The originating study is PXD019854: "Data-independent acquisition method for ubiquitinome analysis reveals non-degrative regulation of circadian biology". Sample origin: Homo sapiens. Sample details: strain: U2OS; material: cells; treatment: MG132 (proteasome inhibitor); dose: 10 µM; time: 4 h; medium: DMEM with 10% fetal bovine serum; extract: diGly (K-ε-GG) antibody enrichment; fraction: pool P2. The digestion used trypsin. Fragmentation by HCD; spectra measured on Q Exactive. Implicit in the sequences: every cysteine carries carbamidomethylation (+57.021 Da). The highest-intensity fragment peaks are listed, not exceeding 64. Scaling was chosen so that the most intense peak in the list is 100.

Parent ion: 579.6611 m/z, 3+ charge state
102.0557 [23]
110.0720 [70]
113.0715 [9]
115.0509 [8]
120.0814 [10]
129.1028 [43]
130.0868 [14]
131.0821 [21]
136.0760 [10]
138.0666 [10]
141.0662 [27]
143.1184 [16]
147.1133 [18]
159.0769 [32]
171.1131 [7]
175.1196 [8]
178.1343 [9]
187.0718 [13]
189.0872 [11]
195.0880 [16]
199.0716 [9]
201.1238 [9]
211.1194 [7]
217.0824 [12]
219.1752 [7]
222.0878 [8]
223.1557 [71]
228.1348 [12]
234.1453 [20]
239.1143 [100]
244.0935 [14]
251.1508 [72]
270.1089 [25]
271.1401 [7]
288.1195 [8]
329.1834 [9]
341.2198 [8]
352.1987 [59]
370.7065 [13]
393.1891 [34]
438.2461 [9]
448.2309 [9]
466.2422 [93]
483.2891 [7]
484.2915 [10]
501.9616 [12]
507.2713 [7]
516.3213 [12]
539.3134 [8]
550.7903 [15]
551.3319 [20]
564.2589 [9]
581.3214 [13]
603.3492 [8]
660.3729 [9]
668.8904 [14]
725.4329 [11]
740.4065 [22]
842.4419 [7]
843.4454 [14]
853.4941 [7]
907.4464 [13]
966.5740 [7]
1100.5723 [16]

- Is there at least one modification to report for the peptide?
  Yes. Present: a diglycine remnant of ubiquitin on K5.

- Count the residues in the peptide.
  It contains 14 residues.

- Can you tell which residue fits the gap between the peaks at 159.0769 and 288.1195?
  The two peaks differ by 129.0426; this matches glutamate (E), residue mass 129.0426.

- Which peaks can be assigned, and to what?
  immonium H (110.0720), y1-H2O (129.1028), b2 (159.0769), b2-H2O (141.0662), b3-H2O (270.1089), immonium E (102.0557), y6 (740.4065), a2 (131.0821), y2 (234.1453), y1 (147.1133), y1-NH3 (130.0868), y10++ (668.8904), y6++ (370.7065), y11++ (725.4329), int LK(+114.04)Q (484.2915), y10-NH3++ (660.3729), int QLS (329.1834), y5 (603.3492), y9-NH3++ (539.3134), b3 (288.1195), y7 (853.4941), y8 (966.5740), int IHQQ (507.2713)

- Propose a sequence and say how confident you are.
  {"ASELK(+114.04)QLIHQQLSK": "99%"}